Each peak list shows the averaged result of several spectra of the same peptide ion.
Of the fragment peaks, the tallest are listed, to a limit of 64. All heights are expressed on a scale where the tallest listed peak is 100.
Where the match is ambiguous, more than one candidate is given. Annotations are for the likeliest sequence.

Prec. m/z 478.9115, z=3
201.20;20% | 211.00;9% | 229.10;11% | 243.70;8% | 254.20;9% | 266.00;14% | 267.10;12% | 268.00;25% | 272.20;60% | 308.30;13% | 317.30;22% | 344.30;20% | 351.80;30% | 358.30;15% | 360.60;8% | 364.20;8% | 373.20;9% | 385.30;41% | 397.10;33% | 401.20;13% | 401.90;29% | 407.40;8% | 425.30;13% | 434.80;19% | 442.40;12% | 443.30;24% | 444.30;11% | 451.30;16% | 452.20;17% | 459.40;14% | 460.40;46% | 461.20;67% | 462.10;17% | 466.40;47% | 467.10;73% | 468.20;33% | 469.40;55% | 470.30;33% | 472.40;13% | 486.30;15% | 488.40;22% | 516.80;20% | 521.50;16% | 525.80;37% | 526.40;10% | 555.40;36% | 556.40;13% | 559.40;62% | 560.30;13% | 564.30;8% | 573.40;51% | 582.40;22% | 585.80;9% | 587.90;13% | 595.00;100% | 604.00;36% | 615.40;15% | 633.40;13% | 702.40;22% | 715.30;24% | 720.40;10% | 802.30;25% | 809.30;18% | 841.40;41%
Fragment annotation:
- y2 +PR, 272.20
- y3 +I, 385.30
- y4 +T, 486.30
- y5 +F, 633.40
- y6 +S, 720.40
- y10²⁺, 604.00
- b2 +DL, 229.10
- b6, 715.30
- b7 +S, 802.30
- b9²⁺ +FT, 525.80
- b10²⁺ +I, 582.40
- y2-H2O, 254.20
- y5-H2O, 615.40
- b8-H2O²⁺, 466.40
- a2, 201.20
- b6²⁺ or b3-H2O, 358.30
Candidates:
#1 DLFHCVSFTIPR (confidence 99%)
Modifications: none
Chemical formula: C66H99N17O17S
Share of listed intensity explained: 25%
Cleavages seen: 6 of 11

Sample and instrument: Species sampled: Rattus norvegicus. The data were collected using CID fragmentation. Fragment m/z values are accurate only to about 0.5.